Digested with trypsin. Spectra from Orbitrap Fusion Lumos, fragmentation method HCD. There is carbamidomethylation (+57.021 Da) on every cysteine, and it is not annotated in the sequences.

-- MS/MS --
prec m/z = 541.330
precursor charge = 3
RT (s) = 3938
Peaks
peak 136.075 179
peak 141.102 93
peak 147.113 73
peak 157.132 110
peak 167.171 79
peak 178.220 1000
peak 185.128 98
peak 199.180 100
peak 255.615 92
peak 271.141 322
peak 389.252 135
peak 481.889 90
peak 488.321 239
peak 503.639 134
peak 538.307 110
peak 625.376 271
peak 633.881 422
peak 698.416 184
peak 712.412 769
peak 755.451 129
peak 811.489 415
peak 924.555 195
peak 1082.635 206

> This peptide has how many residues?
Length: 14 residues.

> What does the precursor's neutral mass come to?
Evaluating 3 × (m/z − 1.00728) gives 1620.968 Da.

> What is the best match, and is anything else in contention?
  LK[GG]ALGTLVSHVTLR | near certain, 99%

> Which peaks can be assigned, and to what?
int(AL-CO) 157.132, int(AL) 185.128, y3 389.252, y4 488.321, y13+++ 503.639, y5 625.376, y12++ 633.881, b6 698.416, y6 712.412, prec++ 811.489, y8 924.555, y10 1082.635